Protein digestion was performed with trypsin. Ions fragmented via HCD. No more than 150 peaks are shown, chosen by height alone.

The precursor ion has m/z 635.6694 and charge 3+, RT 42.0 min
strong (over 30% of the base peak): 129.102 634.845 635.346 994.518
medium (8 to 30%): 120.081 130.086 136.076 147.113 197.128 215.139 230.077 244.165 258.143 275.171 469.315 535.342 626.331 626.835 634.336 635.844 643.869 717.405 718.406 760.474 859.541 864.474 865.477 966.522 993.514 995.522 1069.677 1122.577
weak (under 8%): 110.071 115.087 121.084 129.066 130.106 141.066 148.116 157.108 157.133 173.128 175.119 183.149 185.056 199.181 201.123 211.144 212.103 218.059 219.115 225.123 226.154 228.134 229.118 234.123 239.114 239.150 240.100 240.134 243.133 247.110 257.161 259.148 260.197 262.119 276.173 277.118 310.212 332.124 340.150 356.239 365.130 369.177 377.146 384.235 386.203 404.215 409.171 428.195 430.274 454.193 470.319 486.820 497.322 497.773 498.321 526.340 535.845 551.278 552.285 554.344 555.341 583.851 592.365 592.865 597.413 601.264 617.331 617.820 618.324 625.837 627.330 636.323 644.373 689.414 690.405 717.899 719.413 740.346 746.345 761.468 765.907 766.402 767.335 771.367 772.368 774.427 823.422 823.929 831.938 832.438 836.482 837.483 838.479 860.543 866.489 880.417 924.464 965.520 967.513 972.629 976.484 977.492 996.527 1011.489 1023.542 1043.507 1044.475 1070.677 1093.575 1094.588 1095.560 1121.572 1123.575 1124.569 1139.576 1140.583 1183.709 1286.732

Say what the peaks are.
129.102 → y1-H2O
120.081 → imm(F)
215.139 → a2
147.113 → y1
859.541 → y7
717.405 → y12 2+
1069.677 → y9
760.474 → y6
535.342 → y9 2+
244.165 → y2
469.315 → y4
130.086 → y1-NH3
643.869 → y11 2+
136.076 → imm(Y)
226.154 → y2-H2O
225.123 → b2-H2O
592.365 → y10 2+
831.938 → y14 2+
832.438 → y14 2+ 13C
1070.677 → y9 13C
860.543 → y7 13C
823.422 → y14-NH3 2+
972.629 → y8
535.845 → y9 2+ 13C
644.373 → y11 2+ 13C
774.427 → y13 2+
597.413 → y5
1286.732 → y11
243.133 → b2
340.150 → b3-H2O
823.929 → y14-NH3 2+ 13C
601.264 → b5-H2O
765.907 → y13-NH3 2+
428.195 → int. CNPI
454.193 → b4-H2O
1183.709 → y10
592.865 → y10 2+ 13C
310.212 → int. PIV
365.130 → int. NFC
121.084 → imm(F) 13C
377.146 → int. DNF
470.319 → y4 13C
766.402 → y13-NH3 2+ 13C
148.116 → y1 13C
130.106 → y1-H2O 13C
583.851 → y10-NH3 2+
430.274 → y7 2+
486.820 → y8 2+

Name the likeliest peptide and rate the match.
* ELDNFCNPIVYKPKPK: near certain, 99%

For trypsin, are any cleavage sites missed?
No missed sites.

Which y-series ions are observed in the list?
y1, y2, y4, y5, y6, y7, y8, y9, y10, y11, y12, y13 and y14.